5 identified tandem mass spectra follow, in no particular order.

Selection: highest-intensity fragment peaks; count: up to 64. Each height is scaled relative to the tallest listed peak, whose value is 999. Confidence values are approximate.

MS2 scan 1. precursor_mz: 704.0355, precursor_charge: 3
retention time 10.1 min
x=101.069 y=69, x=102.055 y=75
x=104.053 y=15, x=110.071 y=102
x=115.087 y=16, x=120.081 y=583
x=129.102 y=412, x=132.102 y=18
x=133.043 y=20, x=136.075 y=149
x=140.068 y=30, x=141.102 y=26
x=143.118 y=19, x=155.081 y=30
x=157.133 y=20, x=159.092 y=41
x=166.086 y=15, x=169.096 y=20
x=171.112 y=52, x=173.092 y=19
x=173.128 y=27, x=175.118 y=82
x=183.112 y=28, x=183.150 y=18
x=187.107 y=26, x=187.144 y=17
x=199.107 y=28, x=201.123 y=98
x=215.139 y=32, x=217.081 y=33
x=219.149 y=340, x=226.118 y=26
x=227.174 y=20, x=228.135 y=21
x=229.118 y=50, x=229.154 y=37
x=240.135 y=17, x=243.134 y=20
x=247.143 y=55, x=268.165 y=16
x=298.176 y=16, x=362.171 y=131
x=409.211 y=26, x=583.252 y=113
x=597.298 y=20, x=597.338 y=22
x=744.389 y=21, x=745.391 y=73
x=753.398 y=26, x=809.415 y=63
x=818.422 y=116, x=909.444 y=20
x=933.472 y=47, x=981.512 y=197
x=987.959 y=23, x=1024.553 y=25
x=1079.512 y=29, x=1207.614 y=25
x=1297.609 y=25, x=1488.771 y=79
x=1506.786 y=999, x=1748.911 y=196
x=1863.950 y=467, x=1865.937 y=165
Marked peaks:
ion	m/z
y1 +R	175.118
y5	597.298
y6 +R	753.398
y8 +EV	981.512
y13	1506.786
y14++ +E	818.422
y15 +L	1748.911
y16 +D	1863.950
b2 +FV	247.143
b3 +D	362.171
y9-NH3	1079.512
y13-H2O	1488.771
y13-NH3++	745.391
y14-H2O++	809.415
a2	219.149
PT-CO internal	171.112
TV-CO internal	173.128
TV-H2O internal	183.112
PT internal	199.107
TV internal	201.123
LE-CO internal	215.139
DL internal	229.118
LE internal	243.134
PTV internal	298.176
imm. E	102.055
imm. F	120.081
imm. Y	136.075
First choice: FVDLEPTVIDEVRTGTYR (high, 90%)
Chemical formula: C94H148N24O31
Share of listed intensity explained: 71%
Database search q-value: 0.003

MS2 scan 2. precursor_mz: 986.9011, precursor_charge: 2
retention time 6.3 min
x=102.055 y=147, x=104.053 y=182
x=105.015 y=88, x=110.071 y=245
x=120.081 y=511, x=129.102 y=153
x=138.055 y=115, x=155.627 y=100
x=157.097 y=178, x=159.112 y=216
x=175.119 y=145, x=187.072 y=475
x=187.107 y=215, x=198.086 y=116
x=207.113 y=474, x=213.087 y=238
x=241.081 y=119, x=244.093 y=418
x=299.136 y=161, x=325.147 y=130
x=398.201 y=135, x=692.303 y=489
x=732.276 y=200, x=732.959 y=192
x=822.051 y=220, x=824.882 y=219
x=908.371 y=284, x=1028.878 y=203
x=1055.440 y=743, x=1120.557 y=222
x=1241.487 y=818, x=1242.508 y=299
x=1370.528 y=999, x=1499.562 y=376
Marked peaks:
ion	m/z
y6	692.303
y8 +SE	908.371
y9 +F	1055.440
y11 +GE	1241.487
y12 +E	1370.528
y13 +E	1499.562
b2 +VG	157.097
b7	732.276
b4-H2O	325.147
a2	129.102
GE internal	187.072
GEG internal	244.093
imm. E	102.055
imm. M	104.053
imm. F	120.081
First choice: VGEGMEEGEFSEAREDMA (high, 90%)
Chemical formula: C79H121N21O34S2
Share of listed intensity explained: 62%
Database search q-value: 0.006

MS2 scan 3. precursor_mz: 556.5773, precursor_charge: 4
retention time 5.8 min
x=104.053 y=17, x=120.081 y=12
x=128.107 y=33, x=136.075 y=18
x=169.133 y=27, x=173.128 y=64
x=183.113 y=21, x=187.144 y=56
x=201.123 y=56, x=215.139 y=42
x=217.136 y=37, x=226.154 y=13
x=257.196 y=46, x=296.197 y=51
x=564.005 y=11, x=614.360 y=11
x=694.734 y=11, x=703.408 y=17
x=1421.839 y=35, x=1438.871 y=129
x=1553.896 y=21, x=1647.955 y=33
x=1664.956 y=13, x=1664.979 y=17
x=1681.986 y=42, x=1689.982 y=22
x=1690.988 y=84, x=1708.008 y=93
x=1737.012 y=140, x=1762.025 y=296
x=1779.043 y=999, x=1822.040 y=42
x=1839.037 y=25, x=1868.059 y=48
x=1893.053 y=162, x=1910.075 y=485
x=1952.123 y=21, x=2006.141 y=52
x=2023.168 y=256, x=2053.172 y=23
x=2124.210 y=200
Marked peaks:
ion	m/z
y12	1438.871
y13 +D	1553.896
y14 +K	1681.986
y15 +P	1779.043
y16 +M	1910.075
y17 +I	2023.168
y18 +T	2124.210
b2 +VT	201.123
y12-NH3	1421.839
y14-NH3	1664.956
y15-NH3	1762.025
y16-NH3	1893.053
y17-NH3	2006.141
b2-H2O	183.113
b3-H2O	296.197
a2	173.128
TI-CO internal	187.144
TI internal	215.139
PK internal	226.154
imm. M	104.053
First choice: VTIMPKDIQLARRIRGERA (high, 90%)
Chemical formula: C95H171N33O26S
Share of listed intensity explained: 80%
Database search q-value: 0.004

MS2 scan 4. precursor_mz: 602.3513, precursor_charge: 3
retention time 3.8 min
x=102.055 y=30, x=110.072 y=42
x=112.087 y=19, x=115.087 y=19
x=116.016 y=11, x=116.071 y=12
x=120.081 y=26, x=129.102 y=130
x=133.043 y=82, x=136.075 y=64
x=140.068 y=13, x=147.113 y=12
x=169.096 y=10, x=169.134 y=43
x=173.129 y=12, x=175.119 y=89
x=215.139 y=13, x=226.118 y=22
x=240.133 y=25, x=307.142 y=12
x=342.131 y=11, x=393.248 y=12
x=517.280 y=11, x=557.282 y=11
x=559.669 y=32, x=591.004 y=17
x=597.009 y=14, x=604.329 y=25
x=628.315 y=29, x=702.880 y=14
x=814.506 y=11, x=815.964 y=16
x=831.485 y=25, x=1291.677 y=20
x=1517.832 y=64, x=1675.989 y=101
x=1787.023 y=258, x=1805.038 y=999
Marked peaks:
ion	m/z
y1 +R	175.119
y7	831.485
y13	1675.989
b10	1291.677
b11++ +L	702.880
b12 +L	1517.832
b13++ +I	815.964
a1	102.055
a2	215.139
precursor	1805.038
imm. R-NH3	112.087
imm. Y	136.075
First choice: EIRRYQKSTELLIR (high, 90%)
Chemical formula: C79H137N25O23
Share of listed intensity explained: 62%
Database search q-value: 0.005

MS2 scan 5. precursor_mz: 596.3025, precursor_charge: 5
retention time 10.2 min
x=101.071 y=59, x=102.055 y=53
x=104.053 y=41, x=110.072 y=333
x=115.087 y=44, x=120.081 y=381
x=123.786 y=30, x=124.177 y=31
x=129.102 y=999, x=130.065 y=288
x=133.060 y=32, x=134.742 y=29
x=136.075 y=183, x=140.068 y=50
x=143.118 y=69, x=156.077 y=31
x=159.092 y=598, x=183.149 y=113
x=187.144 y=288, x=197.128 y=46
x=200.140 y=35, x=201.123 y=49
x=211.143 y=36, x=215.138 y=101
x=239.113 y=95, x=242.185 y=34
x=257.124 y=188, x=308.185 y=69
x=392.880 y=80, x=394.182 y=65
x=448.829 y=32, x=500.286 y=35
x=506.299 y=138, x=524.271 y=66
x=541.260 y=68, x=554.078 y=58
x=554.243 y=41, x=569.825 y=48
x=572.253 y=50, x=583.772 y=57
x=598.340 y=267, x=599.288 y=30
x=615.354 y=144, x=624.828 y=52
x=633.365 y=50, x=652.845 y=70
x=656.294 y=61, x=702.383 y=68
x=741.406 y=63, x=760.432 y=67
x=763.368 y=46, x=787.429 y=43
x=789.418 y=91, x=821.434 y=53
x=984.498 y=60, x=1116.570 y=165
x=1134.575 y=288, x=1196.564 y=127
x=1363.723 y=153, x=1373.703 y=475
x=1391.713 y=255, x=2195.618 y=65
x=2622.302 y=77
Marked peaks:
ion	m/z
y2 +HT	257.124
y3 +H	394.182
y6 +KIW	821.434
y8++ +ME	541.260
y9 +D	1196.564
y10++ +D	656.294
b2 +TL	215.138
b4 +KY	506.299
b11++	633.365
y1-H2O	102.055
y2-H2O	239.113
b2-H2O	197.128
b19-NH3++	1134.575
a2	187.144
imm. M	104.053
imm. H	110.072
imm. Y	136.075
imm. W	159.092
First choice: TLKYPIEHGIITNWDDMEKIWHHT (high, 90%)
Chemical formula: C137H201N35O38S
Share of listed intensity explained: 36%
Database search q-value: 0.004

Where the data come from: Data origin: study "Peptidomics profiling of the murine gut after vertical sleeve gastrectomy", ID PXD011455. The biological source of the sample is Mus musculus. Digestion: none; peptides measured without protease treatment. Recorded on Q Exactive.